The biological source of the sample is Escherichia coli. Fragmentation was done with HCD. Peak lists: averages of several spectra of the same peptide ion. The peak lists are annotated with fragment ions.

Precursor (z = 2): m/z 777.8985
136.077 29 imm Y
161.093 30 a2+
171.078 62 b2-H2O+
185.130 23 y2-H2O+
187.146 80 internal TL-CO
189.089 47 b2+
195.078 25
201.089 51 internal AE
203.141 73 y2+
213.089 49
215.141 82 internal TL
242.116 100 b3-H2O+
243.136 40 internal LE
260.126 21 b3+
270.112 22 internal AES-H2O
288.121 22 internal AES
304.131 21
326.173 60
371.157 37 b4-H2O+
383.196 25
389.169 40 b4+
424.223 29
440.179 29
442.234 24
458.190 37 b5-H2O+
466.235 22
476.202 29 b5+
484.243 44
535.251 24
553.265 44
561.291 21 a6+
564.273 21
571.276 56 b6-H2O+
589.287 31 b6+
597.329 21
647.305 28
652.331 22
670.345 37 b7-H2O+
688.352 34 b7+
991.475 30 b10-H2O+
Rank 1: STAESIVYSALETLA (prob. 99%)
Modifications: none | Calculated monoisotopic mass: 1553.7825 Da | Matched intensity: 68% | Backbone bonds with an ion: 7 of 14 | From protein: Small ribosomal subunit protein uS7 (rpsG, P02359) | Location: 37-51 | Species: Escherichia coli